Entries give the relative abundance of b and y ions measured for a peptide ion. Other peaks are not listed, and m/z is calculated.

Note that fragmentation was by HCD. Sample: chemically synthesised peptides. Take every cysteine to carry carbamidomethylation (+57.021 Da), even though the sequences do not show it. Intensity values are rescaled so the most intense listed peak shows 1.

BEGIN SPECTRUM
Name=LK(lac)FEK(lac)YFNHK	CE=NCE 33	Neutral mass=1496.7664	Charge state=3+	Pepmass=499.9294
147.113,0.64 [y1];
284.172,0.50 [y2];
314.207,1.00 [b2];
398.215,0.52 [y3];
454.735,0.33 [y6++];
461.276,0.30 [b3];
545.283,0.99 [y4];
590.318,0.23 [b4];
592.790,0.32 [y8++];
692.848,0.15 [y9++];
708.346,0.86 [y5];
908.462,0.47 [y6];
1037.505,0.26 [y7]
END SPECTRUM

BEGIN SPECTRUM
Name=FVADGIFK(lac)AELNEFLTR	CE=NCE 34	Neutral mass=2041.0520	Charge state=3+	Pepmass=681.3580
175.119,0.22 [y1];
247.144,0.35 [b2];
276.167,0.27 [y2];
318.181,0.11 [b3];
389.251,0.24 [y3];
433.208,0.13 [b4];
475.753,0.04 [b8++];
490.230,0.09 [b5];
536.319,0.50 [y4];
603.314,0.21 [b6];
665.362,0.40 [y5];
750.382,0.17 [b7];
779.405,1.00 [y6];
892.489,0.75 [y7];
950.498,0.05 [b8];
1021.531,0.61 [y8];
1021.535,0.61 [b9];
1092.568,0.93 [y9];
1150.578,0.04 [b10];
1292.684,0.19 [y10];
1439.753,0.16 [y11]
END SPECTRUM

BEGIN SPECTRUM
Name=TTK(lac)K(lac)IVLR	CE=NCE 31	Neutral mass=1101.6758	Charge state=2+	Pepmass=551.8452
203.103,0.32 [b2];
288.203,0.31 [y2];
302.171,0.08 [b4++];
350.739,0.02 [y5++];
387.271,0.46 [y3];
403.219,0.10 [b3];
450.797,0.57 [y6++];
500.355,0.67 [y4];
501.321,0.24 [y7++];
603.335,0.07 [b4];
700.472,1.00 [y5];
716.419,0.03 [b5];
815.487,0.01 [b6];
900.588,0.84 [y6];
928.571,0.01 [b7];
1001.635,0.09 [y7]
END SPECTRUM

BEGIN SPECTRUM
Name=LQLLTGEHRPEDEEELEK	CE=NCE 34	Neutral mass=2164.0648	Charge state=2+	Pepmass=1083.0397
147.113,0.13 [y1];
242.150,1.00 [b2];
276.155,0.11 [y2];
355.234,0.38 [b3];
389.239,0.11 [y3];
518.282,0.05 [y4];
776.367,0.06 [y6];
888.924,0.12 [b15++];
891.394,0.04 [y7];
892.489,0.04 [b8];
945.466,0.06 [b16++];
962.468,0.05 [y16++];
1048.590,0.09 [b9];
1117.490,0.07 [y9];
1273.591,0.05 [y10];
1389.712,0.13 [b12];
1410.650,0.10 [y11];
1596.714,0.06 [y13];
1647.797,0.06 [b14];
1697.761,0.09 [y14]
END SPECTRUM